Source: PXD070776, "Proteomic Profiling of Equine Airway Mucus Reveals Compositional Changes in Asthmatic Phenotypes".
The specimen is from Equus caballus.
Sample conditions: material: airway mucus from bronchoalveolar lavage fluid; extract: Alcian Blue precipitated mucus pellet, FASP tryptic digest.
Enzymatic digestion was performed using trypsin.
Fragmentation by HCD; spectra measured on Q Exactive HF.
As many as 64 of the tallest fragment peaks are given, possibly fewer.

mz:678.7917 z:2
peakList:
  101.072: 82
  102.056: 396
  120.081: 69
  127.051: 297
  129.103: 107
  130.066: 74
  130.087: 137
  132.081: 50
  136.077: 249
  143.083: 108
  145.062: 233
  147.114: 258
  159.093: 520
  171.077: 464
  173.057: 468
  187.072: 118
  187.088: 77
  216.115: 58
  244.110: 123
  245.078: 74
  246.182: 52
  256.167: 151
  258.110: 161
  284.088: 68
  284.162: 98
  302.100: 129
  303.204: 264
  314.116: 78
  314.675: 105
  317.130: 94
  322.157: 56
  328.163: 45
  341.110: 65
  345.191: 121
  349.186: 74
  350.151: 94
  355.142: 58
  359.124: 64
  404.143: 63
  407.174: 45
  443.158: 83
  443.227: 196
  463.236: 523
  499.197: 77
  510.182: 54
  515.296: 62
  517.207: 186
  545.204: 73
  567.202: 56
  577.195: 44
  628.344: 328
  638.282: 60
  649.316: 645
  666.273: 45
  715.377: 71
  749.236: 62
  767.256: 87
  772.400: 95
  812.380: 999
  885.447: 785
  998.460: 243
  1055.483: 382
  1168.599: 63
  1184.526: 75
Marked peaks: {"147.114": "y1 +K", "246.182": "y2 +V", "303.204": "y3 +G", "463.236": "y4 +C(cam)", "649.316": "y5 +W", "812.380": "y6 +Y", "998.460": "y7 +W", "1055.483": "y8 +G", "1184.526": "y9 +E", "173.057": "b2 +GD", "302.100": "b3 +E", "359.124": "b4 +G", "545.204": "b5 +W", "129.103": "y1-H2O", "130.087": "y1-NH3", "284.088": "b3-H2O", "341.110": "b4-H2O", "145.062": "a2", "517.207": "a5", "187.072": "internal EG", "216.115": "internal GW-CO", "244.110": "internal GW", "245.078": "internal DE", "317.130": "internal C(cam)GV", "322.157": "internal WY-CO", "350.151": "internal WY", "404.143": "internal WC(cam)G", "407.174": "internal GWY", "510.182": "internal YWC(cam)", "567.202": "internal YWC(cam)G", "102.056": "immonium E", "136.077": "immonium Y", "159.093": "immonium W"}
Top candidate: GDEGWYWC(cam)GVK (99%)
Formula: C62H81N15O18S | Precursor mass error: +6.2 ppm | Share of listed intensity explained: 63% | Bond coverage: 9 of 10 | Species: Equus caballus